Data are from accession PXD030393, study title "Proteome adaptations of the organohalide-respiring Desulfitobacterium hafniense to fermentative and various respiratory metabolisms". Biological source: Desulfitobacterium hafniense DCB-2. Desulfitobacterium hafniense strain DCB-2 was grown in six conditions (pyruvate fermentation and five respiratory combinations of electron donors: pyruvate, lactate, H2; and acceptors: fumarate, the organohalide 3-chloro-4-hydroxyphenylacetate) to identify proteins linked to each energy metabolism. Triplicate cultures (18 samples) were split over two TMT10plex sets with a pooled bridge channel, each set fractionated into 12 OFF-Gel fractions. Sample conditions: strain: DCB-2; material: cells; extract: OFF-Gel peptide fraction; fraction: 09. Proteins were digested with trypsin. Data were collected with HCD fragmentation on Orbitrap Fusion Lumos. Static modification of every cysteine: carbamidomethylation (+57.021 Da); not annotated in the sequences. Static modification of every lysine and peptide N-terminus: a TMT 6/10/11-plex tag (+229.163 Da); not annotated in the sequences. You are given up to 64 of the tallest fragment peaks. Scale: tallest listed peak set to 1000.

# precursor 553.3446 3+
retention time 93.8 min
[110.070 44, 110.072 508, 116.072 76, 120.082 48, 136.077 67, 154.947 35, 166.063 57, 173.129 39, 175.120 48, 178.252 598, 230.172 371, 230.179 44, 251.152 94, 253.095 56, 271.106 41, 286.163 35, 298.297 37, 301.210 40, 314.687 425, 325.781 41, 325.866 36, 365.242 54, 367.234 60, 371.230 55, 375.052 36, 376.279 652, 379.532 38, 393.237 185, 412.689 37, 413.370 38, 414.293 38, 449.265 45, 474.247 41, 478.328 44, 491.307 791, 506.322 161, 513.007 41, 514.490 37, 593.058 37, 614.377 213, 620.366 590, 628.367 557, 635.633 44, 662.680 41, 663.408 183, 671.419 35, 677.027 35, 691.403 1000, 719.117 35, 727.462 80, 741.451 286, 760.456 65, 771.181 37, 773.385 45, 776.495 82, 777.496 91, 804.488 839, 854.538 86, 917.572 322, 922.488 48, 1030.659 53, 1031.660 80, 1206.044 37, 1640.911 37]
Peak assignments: 376.279 y1, 491.307 y2, 628.367 y3, 314.687 y3²⁺, 741.451 y4, 371.230 y4²⁺, 854.538 y5, 393.237 b1, 506.322 b2, 620.366 b3, 691.403 b4, 804.488 b5, 917.572 b6, 1030.659 b7, 365.242 a1, 478.328 a2, 663.408 a4, 776.495 a5, 251.152 int LH, 253.095 int HD, 110.072 Imm-H, 136.077 Imm-Y, 230.172 intact tag
Top hit: YLNALILHDK (prob. 99%)
Mods: only the fixed ones
Molecular formula: C72[13C]8H130N16[15N]2O19
Calculated mass: 1656.9969 Da
Error: +9.1 ppm
Matched intensity: 74%
Bonds covered: 9 of 9
Stretches of unproven order: none